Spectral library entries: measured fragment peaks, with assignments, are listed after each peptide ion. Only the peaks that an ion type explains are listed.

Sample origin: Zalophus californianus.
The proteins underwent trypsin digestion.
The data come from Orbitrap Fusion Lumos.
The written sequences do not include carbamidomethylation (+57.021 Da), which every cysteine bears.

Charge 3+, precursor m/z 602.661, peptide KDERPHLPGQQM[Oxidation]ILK
129.102 48 y_1-H2O
130.086 18 y_1-NH3
147.113 36 y_1
260.197 28 y_2
373.684 22 b_6-NH3^2+
382.197 56 b_6^2+
411.200 18 int PGQQ
430.227 17 b_7-NH3^2+
433.760 51 y_8-CH4SO^2+
438.739 68 b_7^2+
465.759 88 y_8^2+
520.266 18 int ERPH
558.236 16 int PGQQM[Oxidation]
579.802 21 b_10^2+
581.332 29 prec-CH4SO^3+
643.839 30 b_11^2+
671.323 20 int PGQQM[Oxidation]I
717.356 37 b_12^2+
746.363 26 b_6-NH3
763.387 52 b_6
769.462 23 y_7-CH4SO
807.444 20 y_14-CH4SO^2+
807.947 26 y_14-CH4SO^2+ isotope
833.460 32 y_7
839.448 21 y_14^2+
848.480 53 a_7
859.447 15 b_7-NH3
866.515 88 y_8-CH4SO
876.473 71 b_7
930.514 100 y_8
Assignment confidence: 99%

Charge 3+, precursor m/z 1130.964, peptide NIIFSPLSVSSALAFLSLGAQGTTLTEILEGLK
120.081 33 imm. F
129.103 14 y_1-H2O
147.113 13 y_1
200.140 100 a_2
228.135 98 b_2
261.161 11 int IF
298.178 9 int SPL
317.221 19 y_3
330.184 14 int IFS-H2O
341.221 60 b_3
348.195 9 int IFS
446.263 19 y_4
488.289 13 b_4
559.348 26 y_5
575.322 14 b_5
672.428 18 y_6
801.474 13 y_7
902.523 31 y_8
1015.601 17 y_9
1116.655 20 y_10
1217.697 21 y_11
1274.727 55 y_12
1385.762 15 y_13-NH3
1400.780 8 b_14
1402.779 15 y_13
1473.823 14 y_14
1530.844 41 y_15
1730.957 12 y_17
Assignment confidence: 99%